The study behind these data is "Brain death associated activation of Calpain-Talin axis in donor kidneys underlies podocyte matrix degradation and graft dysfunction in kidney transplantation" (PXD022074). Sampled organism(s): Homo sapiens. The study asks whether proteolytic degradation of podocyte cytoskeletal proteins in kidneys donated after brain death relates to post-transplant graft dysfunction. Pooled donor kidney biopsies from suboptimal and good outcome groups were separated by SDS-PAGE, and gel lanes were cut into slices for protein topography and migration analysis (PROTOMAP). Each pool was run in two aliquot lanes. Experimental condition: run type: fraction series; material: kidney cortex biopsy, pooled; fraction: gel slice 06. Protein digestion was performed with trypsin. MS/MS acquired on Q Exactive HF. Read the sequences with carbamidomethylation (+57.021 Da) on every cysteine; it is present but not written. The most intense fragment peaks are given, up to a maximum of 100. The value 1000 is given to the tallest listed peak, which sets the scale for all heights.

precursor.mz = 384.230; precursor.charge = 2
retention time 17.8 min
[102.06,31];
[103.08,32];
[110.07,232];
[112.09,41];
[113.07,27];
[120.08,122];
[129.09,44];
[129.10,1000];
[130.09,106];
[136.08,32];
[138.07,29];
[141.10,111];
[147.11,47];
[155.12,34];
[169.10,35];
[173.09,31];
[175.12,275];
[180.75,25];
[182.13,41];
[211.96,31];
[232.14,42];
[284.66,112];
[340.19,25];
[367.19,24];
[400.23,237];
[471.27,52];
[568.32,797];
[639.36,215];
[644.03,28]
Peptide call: KAPAPQR - 99%
Chemical formula: C33H58N12O9
Intensity explained: 50%
Backbone bonds with an ion: 5 of 6
Organism: Homo sapiens
Neutral mass: 766.445 Da
Order taken from the database: P5-Q6
Peak annotations: immonium R-NH3 (112.09); internal AP-CO (141.10); internal AP (169.10); y1 (175.12); b2-H2O (182.13); y5^2+ (284.66); y3 (400.23); y4 (471.27); y5 (568.32); y6 (639.36)